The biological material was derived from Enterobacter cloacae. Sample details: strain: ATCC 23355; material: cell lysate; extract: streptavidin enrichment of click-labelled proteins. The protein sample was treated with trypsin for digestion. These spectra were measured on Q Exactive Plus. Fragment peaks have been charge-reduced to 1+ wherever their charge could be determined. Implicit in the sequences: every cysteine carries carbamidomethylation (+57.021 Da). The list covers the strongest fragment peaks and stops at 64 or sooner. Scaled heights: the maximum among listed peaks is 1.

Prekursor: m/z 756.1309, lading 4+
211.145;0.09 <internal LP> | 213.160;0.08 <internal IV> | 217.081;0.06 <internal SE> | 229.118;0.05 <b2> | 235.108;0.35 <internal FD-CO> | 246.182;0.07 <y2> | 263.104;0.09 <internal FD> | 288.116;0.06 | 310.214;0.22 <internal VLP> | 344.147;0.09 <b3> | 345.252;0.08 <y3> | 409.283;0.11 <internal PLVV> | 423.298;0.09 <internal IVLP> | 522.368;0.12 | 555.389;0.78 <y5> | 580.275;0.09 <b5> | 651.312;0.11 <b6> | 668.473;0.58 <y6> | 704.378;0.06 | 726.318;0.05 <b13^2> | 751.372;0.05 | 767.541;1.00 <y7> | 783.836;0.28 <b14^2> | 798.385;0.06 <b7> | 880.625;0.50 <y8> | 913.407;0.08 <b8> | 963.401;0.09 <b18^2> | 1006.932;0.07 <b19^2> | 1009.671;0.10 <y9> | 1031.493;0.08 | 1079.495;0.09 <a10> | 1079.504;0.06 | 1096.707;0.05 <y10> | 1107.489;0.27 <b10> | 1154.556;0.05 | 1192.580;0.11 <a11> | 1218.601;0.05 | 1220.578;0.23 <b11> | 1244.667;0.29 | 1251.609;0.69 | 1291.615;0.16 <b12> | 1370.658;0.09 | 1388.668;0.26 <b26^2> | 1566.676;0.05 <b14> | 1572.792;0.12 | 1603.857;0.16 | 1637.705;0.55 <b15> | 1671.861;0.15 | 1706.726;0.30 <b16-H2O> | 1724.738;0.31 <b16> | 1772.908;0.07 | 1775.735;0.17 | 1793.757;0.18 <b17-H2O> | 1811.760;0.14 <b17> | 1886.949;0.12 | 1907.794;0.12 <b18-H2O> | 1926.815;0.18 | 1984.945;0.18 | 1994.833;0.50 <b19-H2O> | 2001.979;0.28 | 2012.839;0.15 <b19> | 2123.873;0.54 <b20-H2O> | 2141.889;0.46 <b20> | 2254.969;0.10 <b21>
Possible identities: {"VEDVHAFDGHIACDASSNSEIVLPLVVK": 0.99}
Mods: only the fixed ones | Share of listed intensity explained: 76% | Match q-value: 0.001 | Order not shown by the fragments: V1-E2, V4-H5, G9-H10, P24-L25, V27-K28